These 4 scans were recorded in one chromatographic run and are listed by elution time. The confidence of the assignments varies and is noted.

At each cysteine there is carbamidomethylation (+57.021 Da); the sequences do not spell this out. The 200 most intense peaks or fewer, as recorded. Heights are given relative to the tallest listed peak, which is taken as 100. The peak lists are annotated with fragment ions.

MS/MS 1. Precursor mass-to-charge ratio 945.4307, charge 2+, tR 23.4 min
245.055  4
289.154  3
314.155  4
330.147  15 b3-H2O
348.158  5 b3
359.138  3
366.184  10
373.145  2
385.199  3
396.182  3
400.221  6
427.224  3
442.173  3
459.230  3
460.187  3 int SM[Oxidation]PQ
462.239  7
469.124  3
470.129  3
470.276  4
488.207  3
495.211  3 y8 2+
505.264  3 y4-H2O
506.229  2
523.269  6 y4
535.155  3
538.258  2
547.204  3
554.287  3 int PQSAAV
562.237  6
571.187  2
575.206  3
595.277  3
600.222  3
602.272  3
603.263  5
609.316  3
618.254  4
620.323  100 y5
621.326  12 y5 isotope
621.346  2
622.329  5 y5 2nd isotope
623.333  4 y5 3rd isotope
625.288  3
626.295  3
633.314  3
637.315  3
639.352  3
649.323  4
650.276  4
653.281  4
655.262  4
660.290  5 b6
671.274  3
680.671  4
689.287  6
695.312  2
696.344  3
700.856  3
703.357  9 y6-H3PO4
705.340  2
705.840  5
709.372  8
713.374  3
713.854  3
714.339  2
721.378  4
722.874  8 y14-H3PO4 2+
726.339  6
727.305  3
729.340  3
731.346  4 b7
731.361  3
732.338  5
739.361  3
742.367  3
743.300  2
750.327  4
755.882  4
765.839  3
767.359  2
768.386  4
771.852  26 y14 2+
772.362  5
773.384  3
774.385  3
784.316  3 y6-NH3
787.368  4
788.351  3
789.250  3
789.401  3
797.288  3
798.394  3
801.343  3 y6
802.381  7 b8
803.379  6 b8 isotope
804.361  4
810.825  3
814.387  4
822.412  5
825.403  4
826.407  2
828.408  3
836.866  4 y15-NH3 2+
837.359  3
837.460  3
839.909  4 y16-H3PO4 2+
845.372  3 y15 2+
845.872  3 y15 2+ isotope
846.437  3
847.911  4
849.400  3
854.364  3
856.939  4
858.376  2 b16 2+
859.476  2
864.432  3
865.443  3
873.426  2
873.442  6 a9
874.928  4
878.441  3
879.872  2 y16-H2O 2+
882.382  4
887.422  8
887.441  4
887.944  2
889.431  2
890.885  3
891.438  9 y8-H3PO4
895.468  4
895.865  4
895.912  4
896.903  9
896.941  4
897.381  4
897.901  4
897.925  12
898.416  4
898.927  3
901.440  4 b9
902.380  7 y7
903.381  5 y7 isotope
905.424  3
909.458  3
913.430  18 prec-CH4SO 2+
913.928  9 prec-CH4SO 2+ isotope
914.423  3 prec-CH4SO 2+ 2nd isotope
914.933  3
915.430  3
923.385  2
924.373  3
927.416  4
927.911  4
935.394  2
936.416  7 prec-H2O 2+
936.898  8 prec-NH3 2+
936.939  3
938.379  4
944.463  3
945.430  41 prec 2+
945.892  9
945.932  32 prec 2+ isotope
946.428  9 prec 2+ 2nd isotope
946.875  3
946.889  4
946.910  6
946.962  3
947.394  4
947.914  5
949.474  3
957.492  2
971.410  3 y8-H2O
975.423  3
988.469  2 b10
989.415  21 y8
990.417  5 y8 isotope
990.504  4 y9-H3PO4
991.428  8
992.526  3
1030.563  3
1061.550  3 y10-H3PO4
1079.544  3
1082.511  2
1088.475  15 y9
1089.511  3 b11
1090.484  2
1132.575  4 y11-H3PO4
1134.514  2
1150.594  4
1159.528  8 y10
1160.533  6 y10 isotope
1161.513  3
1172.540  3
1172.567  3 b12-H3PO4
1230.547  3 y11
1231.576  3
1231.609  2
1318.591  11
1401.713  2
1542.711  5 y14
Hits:
#1 LSM[Oxidation]PQSAAVSTT[Phospho]PPHNR | 95%
Mods: oxidation on M3 and phosphorylation on T12
Error: -1.8 ppm
Protein's organism: Homo sapiens
Precursor neutral mass: 1888.847 Da
Stretches of unproven order: L1-S2, P4-S6, P14-N16

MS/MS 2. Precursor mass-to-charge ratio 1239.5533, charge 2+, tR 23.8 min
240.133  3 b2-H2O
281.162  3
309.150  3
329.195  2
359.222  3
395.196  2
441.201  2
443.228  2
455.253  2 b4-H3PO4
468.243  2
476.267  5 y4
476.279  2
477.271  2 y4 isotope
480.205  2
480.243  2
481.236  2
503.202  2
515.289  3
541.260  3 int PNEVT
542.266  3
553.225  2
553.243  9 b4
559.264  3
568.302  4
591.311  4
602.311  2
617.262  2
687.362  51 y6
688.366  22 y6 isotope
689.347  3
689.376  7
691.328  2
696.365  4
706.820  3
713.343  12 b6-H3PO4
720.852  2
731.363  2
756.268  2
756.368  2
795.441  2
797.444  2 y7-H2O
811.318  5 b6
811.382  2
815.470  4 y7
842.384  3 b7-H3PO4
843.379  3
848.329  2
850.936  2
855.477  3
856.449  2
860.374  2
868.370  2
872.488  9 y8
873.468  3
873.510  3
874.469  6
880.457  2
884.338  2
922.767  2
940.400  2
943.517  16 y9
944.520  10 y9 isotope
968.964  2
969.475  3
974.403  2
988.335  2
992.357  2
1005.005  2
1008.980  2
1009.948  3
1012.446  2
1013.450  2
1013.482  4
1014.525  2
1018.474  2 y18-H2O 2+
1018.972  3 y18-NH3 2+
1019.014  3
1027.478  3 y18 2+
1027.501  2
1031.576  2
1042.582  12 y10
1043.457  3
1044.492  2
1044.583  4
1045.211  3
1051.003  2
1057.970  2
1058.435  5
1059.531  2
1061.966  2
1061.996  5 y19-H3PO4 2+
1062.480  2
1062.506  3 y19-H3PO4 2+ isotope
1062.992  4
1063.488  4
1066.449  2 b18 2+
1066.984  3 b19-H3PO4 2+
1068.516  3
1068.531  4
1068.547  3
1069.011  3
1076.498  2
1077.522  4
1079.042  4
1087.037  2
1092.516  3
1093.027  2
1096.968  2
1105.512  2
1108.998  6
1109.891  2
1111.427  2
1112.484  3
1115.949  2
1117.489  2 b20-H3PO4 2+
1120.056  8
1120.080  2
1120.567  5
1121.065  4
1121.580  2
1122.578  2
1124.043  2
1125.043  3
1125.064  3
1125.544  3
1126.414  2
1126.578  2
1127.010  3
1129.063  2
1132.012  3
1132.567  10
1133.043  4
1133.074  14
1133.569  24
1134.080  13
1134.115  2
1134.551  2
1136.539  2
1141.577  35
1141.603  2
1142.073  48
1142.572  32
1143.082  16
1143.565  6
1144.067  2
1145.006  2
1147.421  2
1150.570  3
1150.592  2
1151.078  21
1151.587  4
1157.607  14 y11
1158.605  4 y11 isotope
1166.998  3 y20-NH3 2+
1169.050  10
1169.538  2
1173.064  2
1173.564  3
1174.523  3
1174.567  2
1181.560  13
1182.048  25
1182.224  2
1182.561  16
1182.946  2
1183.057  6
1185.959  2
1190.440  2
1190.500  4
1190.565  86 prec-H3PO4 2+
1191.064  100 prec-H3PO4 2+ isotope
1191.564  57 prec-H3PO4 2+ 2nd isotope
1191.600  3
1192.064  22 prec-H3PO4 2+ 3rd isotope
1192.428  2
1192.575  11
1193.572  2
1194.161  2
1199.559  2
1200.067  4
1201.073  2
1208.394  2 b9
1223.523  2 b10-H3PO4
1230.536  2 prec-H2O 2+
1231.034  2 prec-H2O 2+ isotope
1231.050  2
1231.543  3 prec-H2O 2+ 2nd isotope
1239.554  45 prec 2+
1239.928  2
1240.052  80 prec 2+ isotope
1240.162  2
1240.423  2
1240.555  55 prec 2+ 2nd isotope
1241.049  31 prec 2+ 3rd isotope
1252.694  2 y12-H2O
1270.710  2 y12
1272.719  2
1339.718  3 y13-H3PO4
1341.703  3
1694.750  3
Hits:
#1 KES[Phospho]KEEETS[Phospho]IDVAGKPNEVTK | 75%
#2 KES[Phospho]KEEET[Phospho]SIDVAGKPNEVTK | 25%
The fragments leave the site open.
Protein's organism: Homo sapiens
Precursor neutral mass: 2477.092 Da

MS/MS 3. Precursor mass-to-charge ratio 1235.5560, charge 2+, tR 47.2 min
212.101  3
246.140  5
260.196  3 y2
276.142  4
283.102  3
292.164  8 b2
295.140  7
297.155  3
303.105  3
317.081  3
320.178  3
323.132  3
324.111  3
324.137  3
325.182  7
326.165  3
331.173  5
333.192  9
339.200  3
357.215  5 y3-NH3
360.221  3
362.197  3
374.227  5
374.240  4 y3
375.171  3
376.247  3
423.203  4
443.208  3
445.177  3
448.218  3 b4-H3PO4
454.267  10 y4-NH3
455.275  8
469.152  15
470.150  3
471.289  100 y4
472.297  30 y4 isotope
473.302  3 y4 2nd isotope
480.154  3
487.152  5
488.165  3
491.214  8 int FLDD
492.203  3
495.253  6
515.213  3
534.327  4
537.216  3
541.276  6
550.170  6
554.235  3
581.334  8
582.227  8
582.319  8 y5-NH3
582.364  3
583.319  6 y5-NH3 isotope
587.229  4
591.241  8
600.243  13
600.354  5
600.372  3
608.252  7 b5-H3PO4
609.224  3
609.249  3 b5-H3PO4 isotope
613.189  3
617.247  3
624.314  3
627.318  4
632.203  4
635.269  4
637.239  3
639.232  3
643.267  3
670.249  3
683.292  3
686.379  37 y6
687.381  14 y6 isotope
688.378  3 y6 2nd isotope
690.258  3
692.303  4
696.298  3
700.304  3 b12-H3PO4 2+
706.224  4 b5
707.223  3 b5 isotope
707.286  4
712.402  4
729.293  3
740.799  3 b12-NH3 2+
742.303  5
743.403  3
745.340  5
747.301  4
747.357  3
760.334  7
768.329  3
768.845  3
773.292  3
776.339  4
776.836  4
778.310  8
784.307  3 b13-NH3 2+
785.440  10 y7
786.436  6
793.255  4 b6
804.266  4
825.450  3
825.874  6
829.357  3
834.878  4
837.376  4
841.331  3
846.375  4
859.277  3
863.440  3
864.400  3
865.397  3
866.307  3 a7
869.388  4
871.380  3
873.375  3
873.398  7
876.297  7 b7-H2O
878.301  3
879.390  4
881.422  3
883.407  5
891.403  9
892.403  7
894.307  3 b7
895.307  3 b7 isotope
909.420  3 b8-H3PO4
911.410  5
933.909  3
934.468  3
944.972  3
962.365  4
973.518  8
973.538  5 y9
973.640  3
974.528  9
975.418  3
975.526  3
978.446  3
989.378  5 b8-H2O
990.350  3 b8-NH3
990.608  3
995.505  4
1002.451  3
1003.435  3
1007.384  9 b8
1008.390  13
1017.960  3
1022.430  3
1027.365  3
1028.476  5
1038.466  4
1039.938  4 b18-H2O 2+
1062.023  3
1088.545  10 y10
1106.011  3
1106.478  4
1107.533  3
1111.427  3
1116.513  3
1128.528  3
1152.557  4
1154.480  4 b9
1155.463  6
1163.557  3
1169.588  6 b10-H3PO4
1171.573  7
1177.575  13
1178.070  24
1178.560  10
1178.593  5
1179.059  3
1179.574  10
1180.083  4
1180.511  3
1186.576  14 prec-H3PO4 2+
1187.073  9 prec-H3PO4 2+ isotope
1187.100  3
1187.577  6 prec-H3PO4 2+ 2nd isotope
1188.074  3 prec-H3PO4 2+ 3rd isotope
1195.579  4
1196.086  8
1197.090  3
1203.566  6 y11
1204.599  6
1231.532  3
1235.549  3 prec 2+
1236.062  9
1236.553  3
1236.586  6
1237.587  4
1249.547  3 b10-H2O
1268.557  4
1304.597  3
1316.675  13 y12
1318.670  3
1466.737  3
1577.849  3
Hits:
#1 KYS[Phospho]SCSTIFLDDSTVSQPNLK | 55%
#2 KYSS[Phospho]CSTIFLDDSTVSQPNLK | 40%
The fragments leave the site open.
Protein's organism: Homo sapiens
Precursor neutral mass: 2469.097 Da

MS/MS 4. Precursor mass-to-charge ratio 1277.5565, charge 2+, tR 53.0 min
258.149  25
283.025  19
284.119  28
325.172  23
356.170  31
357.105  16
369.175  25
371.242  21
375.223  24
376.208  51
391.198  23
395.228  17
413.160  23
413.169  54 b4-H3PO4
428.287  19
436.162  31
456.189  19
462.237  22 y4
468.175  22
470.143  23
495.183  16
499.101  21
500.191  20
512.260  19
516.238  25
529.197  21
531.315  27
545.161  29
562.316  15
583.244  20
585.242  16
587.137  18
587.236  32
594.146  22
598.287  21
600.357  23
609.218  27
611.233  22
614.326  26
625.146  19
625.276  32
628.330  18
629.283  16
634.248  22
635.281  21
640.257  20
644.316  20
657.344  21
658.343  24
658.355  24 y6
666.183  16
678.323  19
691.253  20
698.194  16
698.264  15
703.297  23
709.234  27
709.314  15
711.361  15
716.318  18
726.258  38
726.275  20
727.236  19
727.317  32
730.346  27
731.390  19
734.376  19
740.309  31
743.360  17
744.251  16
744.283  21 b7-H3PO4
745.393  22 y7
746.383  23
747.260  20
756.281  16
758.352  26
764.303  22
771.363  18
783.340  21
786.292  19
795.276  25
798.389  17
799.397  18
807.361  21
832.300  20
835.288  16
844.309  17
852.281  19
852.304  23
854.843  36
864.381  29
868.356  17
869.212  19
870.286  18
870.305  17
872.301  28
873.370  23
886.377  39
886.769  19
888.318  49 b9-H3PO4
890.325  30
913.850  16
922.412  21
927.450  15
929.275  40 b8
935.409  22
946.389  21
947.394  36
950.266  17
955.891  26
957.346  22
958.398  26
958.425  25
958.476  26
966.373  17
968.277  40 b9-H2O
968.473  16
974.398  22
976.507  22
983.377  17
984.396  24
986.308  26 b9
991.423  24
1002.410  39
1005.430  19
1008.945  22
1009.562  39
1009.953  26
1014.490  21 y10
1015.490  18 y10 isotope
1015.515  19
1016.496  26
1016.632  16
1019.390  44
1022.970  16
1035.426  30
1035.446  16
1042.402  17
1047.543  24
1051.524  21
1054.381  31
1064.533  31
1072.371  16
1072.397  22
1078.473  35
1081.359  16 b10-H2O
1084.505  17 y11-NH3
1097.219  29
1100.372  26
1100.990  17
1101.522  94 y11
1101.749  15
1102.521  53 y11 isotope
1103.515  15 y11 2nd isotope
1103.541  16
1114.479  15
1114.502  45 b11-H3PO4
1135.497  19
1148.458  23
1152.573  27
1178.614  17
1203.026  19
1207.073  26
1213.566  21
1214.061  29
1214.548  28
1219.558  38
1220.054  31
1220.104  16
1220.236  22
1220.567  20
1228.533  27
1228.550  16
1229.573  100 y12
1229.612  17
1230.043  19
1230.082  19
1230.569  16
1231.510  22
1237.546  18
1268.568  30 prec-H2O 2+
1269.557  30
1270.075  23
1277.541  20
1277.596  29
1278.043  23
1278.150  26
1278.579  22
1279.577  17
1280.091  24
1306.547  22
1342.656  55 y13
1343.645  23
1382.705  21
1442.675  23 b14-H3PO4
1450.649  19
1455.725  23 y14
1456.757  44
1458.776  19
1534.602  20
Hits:
#1 DEVS[Phospho]DTDSGIILQSGPDSPVSPMK | 70%
#2 DEVSDTDS[Phospho]GIILQSGPDSPVSPMK | 20%
#3 DEVSDT[Phospho]DSGIILQSGPDSPVSPMK | 10%
The fragments leave the site open.
Protein's organism: Homo sapiens
Precursor neutral mass: 2553.098 Da

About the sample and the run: The biological material was derived from Homo sapiens. Proteogenomic study of adenocarcinoma of the esophagogastric junction (AEG), profiling the proteome and phosphoproteome of tumor tissues and paired normal adjacent tissues from 103 untreated patients. Tumor versus normal differences and proteomic subtypes of tumors were examined. Tissue ground in liquid nitrogen, Triton X-100 lysis, TCA precipitation, trypsin digestion; IMAC phosphopeptide enrichment for phosphoproteome; nanoElute nanoLC on 25 cm C18 column, timsTOF Pro in PASEF mode. Proteins were digested with trypsin.